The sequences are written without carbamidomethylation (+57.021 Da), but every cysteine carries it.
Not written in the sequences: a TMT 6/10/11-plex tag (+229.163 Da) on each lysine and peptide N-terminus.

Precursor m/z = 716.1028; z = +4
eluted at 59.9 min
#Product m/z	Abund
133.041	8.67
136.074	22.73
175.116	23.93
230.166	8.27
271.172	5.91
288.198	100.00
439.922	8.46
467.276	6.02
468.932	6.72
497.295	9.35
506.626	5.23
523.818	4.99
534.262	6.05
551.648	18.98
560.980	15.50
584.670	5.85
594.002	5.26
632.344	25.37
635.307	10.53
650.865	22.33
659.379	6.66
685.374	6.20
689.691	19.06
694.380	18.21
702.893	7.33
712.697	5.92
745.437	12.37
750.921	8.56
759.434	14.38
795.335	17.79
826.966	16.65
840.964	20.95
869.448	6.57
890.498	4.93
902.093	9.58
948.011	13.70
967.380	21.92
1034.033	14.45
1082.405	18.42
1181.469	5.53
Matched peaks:
  133.041 imm. C(cam)
  136.074 imm. Y
  175.116 y1
  230.166 intact tag
  271.172 y2-NH3
  288.198 y2
  439.922 b7+++
  467.276 b4++
  468.932 b8+++
  506.626 b9+++
  523.818 b5++
  534.262 y4
  560.980 b10+++
  594.002 b11+++
  632.344 b12+++
  635.307 y5
  650.865 b7-NH3++
  659.379 b7++
  689.691 b14+++
  694.380 b8-NH3++
  702.893 b8++
  750.921 b9-NH3++
  759.434 b9++
  795.335 y6
  840.964 b10++
  890.498 b11++
  948.011 b12++
  967.380 y8
  1034.033 b14++
  1082.405 y9
  1181.469 y10
Match: KCSVIRDSLYVDGDCTMDIR
Posterior probability: 99%
Alternatives: n/a
Modifications: only the fixed ones
Elemental formula: C114[13C]8H203N31[15N]2O39S3
Theoretical neutral mass: 2860.4287 Da
Intensity explained: 84%
Cleavages seen: 13 of 19
Residues the ladder does not order: K1-V4, R6-D7, G13-D14, M17-D18

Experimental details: This one is from Mus musculus. Sample conditions: run type: fraction series; material: striatum; mixed conditions: vehicle + L-dopa and sitagliptin + L-dopa; fraction: fraction 03. Enzyme used for proteolysis: trypsin. Instrument = Orbitrap Exploris 240; fragmentation = HCD.